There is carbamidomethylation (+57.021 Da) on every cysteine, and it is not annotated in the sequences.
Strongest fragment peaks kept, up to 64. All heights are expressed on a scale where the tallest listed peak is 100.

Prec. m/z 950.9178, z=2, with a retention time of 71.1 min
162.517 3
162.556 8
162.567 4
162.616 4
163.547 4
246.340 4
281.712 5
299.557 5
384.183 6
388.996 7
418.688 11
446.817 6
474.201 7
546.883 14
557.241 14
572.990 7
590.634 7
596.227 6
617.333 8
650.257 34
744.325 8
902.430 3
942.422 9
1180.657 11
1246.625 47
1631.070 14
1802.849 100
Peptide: [Acetyl]-MKGDT[Phospho]PVNSTMSVGQAR (confidence 60%) or anything else (confidence 40%)
Observed mass: 1899.821 Da
Annotated peaks:
- 617.33: y(6)
- 1246.63: y(12)
- 474.20: b(4)
- 557.24: b(5)-H3PO4
- 942.42: precursor-NH3++

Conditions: organism=Carassius carassius. Proteolytic enzyme: trypsin. MS instrument: Q Exactive.